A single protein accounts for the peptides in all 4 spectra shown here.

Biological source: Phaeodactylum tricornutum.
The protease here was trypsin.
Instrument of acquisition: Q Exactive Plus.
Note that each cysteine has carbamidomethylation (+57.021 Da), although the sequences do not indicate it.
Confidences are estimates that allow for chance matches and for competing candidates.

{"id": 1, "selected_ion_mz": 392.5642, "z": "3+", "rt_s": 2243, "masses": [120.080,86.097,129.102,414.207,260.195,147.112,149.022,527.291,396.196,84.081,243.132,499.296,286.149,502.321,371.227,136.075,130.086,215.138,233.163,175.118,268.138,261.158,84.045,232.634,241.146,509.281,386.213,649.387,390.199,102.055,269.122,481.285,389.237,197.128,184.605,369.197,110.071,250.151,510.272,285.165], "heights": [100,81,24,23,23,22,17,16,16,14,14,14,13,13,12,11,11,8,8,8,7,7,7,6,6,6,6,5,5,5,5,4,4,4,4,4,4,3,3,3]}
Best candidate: ERQIFLEIK
Probability correct: 0.99
Fragment matches: 147.112 y_1 | 260.195 y_2 | 389.237 y_3 | 502.321 y_4 | 649.387 y_5 | 286.149 b_2 | 414.207 b_3 | 527.291 b_4 | 129.102 y_1-18 | 130.086 y_1-17 | 371.227 y_3-18 | 268.138 b_2-18 | 269.122 b_2-17 | 396.196 b_3-18 | 509.281 b_4-18 | 102.055 a_1 | 386.213 a_3 | 499.296 a_4 | 215.138 internal LE-28 | 233.163 internal IF-28 | 243.132 internal LE | 261.158 internal IF | 285.165 internal RQ | 390.199 internal FLE | 84.045 immonium E-18 | 84.081 immonium K-17 | 86.097 immonium L/I | 120.080 immonium F

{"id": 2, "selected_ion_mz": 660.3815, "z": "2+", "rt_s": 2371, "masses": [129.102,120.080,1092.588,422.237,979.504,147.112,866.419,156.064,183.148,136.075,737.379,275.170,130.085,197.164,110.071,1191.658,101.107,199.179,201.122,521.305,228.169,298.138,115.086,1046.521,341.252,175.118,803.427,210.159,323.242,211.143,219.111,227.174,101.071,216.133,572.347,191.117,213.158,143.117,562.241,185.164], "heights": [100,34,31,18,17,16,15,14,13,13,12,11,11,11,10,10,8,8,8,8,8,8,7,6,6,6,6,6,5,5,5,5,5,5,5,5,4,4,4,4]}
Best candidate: KVLLESEVFGAK
Probability correct: 0.99
Fragment matches: 147.112 y_1 | 275.170 y_3 | 422.237 y_4 | 521.305 y_5 | 737.379 y_7 | 866.419 y_8 | 979.504 y_9 | 1092.588 y_10 | 1191.658 y_11 | 228.169 b_2 | 341.252 b_3 | 129.102 y_1-18 | 130.085 y_1-17 | 201.122 y_2-17 | 210.159 b_2-18 | 211.143 b_2-17 | 323.242 b_3-18 | 101.107 a_1 | 185.164 internal VL-28 | 199.179 internal LL-28 | 213.158 internal VL | 227.174 internal LL | 120.080 immonium F

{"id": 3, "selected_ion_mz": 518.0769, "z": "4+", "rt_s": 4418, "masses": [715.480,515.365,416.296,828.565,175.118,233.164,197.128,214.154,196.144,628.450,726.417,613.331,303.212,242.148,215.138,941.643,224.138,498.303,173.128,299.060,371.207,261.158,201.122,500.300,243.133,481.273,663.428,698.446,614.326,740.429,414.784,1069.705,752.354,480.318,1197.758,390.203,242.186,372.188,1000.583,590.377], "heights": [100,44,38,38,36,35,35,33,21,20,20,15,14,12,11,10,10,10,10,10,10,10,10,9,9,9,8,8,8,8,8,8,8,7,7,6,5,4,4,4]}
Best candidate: QIFLEIKQQIISLVLKR
Probability correct: 0.99
Fragment matches: 175.118 y_1 | 303.212 y_2 | 416.296 y_3 | 515.365 y_4 | 628.450 y_5 | 715.480 y_6 | 828.565 y_7 | 414.784 y_7(2+) | 941.643 y_8 | 1069.705 y_9 | 1197.758 y_10 | 663.428 y_11(2+) | 480.318 y_12(3+) | 242.148 b_2 | 1000.583 b_8 | 698.446 y_6-17 | 590.377 y_10-18(2+) | 224.138 b_2-18 | 371.207 b_3-18 | 372.188 b_3-17 | 613.331 b_5-18 | 726.417 b_6-18 | 214.154 a_2 | 173.128 internal IS-28 | 201.122 internal IS | 215.138 internal LE-28 | 233.164 internal IF-28 | 242.186 internal IK | 243.133 internal LE | 261.158 internal IF | 390.203 internal FLE | 498.303 internal IKQQ

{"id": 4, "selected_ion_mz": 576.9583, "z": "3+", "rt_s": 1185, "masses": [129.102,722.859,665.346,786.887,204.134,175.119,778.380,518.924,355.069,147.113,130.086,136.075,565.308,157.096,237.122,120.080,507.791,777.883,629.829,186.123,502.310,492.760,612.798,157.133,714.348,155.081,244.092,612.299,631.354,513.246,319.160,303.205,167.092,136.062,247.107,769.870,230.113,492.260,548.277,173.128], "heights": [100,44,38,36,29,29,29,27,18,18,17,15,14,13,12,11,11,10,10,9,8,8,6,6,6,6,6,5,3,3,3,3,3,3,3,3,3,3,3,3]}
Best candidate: GVQDAEDRLNEAQKR
Probability correct: 0.99
Fragment matches: 175.119 y_1 | 502.310 y_4 | 631.354 y_5 | 507.791 y_8(2+) | 565.308 y_9(2+) | 629.829 y_10(2+) | 665.346 y_11(2+) | 722.859 y_12(2+) | 786.887 y_13(2+) | 157.096 b_2 | 777.883 b_14(2+) | 714.348 y_12-17(2+) | 778.380 y_13-17(2+) | 129.102 a_2 | 244.092 internal QD

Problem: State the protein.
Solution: ATP synthase subunit b, chloroplastic (atpF, A0T0E9).

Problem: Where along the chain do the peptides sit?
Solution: GVQDAEDRLNEAQKR (60-74), KVLLESEVFGAK (101-112), ERQIFLEIK (130-138), QIFLEIKQQIISLVLKR (132-148).

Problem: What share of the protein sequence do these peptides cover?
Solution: 26%, that is 46 of 179 residues.